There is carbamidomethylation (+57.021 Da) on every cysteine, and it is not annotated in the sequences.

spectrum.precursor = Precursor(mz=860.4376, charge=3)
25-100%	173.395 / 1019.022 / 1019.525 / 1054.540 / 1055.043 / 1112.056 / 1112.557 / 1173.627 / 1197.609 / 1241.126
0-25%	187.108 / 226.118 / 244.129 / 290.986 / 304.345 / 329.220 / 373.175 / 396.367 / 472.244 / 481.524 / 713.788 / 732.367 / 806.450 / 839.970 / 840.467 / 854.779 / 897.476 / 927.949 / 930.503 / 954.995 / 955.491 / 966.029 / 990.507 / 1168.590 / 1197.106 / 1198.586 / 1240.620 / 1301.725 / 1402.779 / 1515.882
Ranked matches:
1. VSGLDAGADDYLTKPFALEELQAR 0.99
PTMs: none | Elemental formula: C114H179N29O39 | Calculated monoisotopic mass: 2578.2915 Da | Explained intensity: 83% | Backbone bonds with an ion: 13 of 23 | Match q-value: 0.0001 | Organism: Ferrimicrobium acidiphilum | Precursor neutral mass: 2578.291 Da | Residues the ladder does not order: Y11-L12, P15-R24
Interpreted peaks:
mz,ion
1173.627,y_10
1301.725,y_11
1402.779,y_12
839.970,y_14²⁺
897.476,y_15²⁺
954.995,y_16²⁺
990.507,y_17²⁺
1019.022,y_18²⁺
1054.540,y_19²⁺
1112.056,y_20²⁺
1168.590,y_21²⁺
1197.106,y_22²⁺
1240.620,y_23²⁺
187.108,b_2
244.129,b_3
472.244,b_5
840.467,y_7-H2O
226.118,b_3-H2O
373.175,internal SGLD
955.491,y_16²⁺ 13C
1019.525,y_18²⁺ 13C
1055.043,y_19²⁺ 13C
1112.557,y_20²⁺ 13C
1197.609,y_22²⁺ 13C
1241.126,y_23²⁺ 13C

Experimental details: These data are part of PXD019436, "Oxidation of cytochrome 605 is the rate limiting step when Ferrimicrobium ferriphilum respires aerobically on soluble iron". The sample was sourced from Ferrimicrobium acidiphilum DSM 19497. Proteolysis: trypsin. Acquired on Orbitrap Fusion with HCD.